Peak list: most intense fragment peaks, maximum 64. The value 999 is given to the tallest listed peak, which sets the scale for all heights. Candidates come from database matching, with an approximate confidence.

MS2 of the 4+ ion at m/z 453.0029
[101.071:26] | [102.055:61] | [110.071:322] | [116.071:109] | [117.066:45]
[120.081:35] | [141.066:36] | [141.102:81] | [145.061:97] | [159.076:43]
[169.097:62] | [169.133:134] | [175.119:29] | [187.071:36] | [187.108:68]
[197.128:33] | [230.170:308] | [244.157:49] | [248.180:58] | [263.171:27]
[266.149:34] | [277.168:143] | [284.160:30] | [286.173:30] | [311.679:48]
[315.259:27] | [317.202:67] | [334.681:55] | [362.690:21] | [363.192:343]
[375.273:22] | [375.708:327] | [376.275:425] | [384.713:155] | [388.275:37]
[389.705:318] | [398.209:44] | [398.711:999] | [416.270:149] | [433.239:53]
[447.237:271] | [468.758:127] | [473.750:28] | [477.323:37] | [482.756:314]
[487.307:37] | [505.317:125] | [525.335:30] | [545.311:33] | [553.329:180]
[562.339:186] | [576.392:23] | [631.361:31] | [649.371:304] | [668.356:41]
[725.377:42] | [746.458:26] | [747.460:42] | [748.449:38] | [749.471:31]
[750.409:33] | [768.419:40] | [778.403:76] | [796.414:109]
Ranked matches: {"[TMT6plex]-SVHN[Deamidated]GAPAPVSGEK[TMT6plex]": "99%"}
Modifications: a TMT 6/10/11-plex tag on the N-terminus, deamidation on N4 and a TMT 6/10/11-plex tag on K14 | Precursor mass error: -0.5 ppm | Explained intensity: 80% | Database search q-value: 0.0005
Peak assignments: [(398.711, "b6++"), (376.275, "y1"), (363.192, "b5++"), (110.071, "H immonium"), (389.705, "b6-H2O++"), (482.756, "b8++"), (230.170, "tag ion"), (649.371, "y4"), (447.237, "b7++"), (562.339, "y3"), (553.329, "b3"), (416.270, "b2"), (277.168, "b3++"), (169.133, "int. PV-CO"), (505.317, "y2"), (796.414, "b6"), (145.061, "int. SG"), (141.102, "int. AP-CO"), (778.403, "b6-H2O"), (187.108, "int. VS"), (317.202, "b1"), (169.097, "int. AP"), (102.055, "E immonium"), (334.681, "b4++"), (244.157, "y2-H2O++"), (117.066, "int. SG-CO"), (159.076, "int. GE-CO"), (725.377, "b5"), (668.356, "b4"), (768.419, "a6"), (487.307, "y2-H2O"), (388.275, "a2"), (187.071, "int. GE"), (266.149, "int. PAP"), (197.128, "int. PV"), (545.311, "y3-NH3"), (631.361, "y4-H2O"), (284.160, "int. PVS"), (525.335, "a3"), (473.750, "b8-H2O++")]

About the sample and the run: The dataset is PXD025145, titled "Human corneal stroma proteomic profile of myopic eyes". Biological source: Homo sapiens. Experimental condition: run type: fraction series; material: corneal stroma tissue (surgical lenticule); clinical group: myopia; tmt channels: low myopia (3 pools) and high myopia (3 pools); fraction: fraction 8. Digestion enzyme: trypsin. The peptide ions were fragmented by HCD; the mass spectrometer was Q Exactive.